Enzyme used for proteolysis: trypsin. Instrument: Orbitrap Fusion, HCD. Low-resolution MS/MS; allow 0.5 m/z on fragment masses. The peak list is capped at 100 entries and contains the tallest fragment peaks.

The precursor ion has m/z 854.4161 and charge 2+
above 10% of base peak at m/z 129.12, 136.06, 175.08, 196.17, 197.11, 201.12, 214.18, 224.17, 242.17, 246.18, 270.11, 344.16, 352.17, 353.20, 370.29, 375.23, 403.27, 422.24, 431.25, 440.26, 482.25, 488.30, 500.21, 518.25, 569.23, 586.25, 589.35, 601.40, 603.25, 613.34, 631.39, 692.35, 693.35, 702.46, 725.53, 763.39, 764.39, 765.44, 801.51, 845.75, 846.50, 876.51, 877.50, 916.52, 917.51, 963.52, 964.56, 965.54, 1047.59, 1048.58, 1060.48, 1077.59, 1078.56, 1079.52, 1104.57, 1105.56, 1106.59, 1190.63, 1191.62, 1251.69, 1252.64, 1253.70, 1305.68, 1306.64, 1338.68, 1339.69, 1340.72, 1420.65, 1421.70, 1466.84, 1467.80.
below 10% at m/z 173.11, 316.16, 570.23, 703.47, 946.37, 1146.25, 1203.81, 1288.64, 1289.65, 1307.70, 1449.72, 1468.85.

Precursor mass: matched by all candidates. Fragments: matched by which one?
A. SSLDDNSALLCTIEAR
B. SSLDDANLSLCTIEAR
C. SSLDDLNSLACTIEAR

Answer C: SSLDDLNSLACTIEAR. The matched b and y ions number 11 for A, 12 for B and 17 for C.

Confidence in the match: near certain, 99%
Annotated peaks: 175.08 [b2 or y1], 246.18 [y2], 270.11 [b3-H2O], 375.23 [y3], 403.27 [b4], 482.25 [y9^2], 488.30 [y4], 500.21 [b5-H2O], 518.25 [b5], 589.35 [y5], 603.25 [a6], 613.34 [b6-H2O], 631.39 [b6], 692.35 [y6], 693.35 [y6 13C], 763.39 [y7], 764.39 [y7 13C], 845.75 [prec-H2O^2], 876.51 [y8], 877.50 [y8 13C], 963.52 [y9], 964.56 [y9 13C], 1060.48 [y10-NH3], 1077.59 [y10], 1078.56 [y10 13C], 1190.63 [y11], 1191.62 [y11 13C], 1288.64 [y12-NH3], 1289.65 [y12-NH3 13C], 1305.68 [y12], 1306.64 [y12 13C], 1420.65 [y13], 1421.70 [y13 13C]